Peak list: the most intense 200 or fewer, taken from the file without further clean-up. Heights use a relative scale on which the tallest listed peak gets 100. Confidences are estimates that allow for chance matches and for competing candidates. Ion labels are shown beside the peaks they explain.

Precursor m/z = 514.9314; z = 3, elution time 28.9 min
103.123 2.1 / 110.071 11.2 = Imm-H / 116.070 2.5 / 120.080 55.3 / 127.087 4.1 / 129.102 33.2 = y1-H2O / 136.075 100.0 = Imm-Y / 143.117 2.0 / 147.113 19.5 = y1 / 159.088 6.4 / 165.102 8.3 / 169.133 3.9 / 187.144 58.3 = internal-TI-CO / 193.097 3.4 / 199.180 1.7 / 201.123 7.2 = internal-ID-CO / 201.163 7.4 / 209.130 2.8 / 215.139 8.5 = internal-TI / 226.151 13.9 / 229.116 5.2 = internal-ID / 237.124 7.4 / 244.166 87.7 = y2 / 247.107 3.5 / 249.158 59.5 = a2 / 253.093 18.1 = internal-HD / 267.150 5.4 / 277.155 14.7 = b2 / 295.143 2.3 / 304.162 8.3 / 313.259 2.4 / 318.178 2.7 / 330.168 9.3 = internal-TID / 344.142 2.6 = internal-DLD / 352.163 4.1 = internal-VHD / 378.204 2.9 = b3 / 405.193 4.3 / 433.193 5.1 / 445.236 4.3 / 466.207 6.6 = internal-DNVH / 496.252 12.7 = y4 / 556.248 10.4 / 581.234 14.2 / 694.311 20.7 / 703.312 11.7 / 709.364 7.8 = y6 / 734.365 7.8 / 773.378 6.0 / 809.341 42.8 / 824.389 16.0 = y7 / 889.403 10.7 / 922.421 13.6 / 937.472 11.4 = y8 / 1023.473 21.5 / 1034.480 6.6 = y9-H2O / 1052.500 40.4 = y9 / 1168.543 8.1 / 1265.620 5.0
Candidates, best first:
1. IYTIDLDNVHDPK (confidence 99%)
Elemental formula: C69H107N17O23
Theoretical neutral mass: 1541.7726 Da
Share of listed intensity explained: 62%
Backbone bonds with an ion: 9 of 12
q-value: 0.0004
Measured neutral mass: 1541.772 Da

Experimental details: Digestion: trypsin.